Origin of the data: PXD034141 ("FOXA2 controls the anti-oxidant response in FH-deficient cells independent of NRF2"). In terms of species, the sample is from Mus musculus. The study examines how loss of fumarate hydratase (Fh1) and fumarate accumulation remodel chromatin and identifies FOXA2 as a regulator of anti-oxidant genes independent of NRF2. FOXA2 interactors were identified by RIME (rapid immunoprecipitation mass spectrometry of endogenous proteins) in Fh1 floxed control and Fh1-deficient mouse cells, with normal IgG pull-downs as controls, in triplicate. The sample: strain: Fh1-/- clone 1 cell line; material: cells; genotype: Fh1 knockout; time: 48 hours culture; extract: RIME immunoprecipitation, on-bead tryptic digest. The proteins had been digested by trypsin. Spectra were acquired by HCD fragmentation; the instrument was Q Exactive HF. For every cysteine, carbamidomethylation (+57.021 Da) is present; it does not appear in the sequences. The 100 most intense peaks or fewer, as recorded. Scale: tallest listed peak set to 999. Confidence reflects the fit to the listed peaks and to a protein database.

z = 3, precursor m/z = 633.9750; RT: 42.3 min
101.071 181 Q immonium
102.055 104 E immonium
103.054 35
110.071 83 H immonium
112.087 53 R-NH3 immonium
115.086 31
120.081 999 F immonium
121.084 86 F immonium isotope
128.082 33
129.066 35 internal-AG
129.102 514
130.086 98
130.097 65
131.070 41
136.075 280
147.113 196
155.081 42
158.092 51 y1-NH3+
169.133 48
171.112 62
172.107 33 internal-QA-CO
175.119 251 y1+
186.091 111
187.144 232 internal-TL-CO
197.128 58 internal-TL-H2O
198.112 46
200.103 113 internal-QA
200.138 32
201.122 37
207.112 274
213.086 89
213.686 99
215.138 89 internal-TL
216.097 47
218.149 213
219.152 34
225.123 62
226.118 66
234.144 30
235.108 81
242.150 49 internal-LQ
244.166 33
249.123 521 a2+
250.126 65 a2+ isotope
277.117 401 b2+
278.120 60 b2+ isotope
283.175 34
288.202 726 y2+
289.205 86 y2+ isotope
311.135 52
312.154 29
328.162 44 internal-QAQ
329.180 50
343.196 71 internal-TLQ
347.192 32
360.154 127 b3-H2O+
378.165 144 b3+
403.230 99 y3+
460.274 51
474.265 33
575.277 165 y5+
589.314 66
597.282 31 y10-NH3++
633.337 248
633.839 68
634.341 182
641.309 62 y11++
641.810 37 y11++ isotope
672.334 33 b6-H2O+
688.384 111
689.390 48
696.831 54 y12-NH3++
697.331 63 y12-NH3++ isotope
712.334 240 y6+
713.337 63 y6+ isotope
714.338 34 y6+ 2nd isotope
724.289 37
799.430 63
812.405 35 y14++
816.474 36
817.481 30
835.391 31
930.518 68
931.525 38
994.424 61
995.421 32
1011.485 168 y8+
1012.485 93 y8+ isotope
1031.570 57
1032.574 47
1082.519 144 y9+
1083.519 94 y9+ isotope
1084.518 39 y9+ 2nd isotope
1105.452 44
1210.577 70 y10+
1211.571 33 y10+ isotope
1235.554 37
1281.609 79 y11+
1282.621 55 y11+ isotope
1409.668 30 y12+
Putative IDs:
1. FETLQAQAGK[Glutaryl]HGDDLR, strong, 90%
Formula: C81H126N24O29
Monoisotopic mass: 1898.9123 Da
Precursor error: -4.8 ppm
Explained intensity: 60%
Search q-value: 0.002
Organism: Mus musculus
Order not shown by the fragments: F1-E2, G9-K10, G12-D13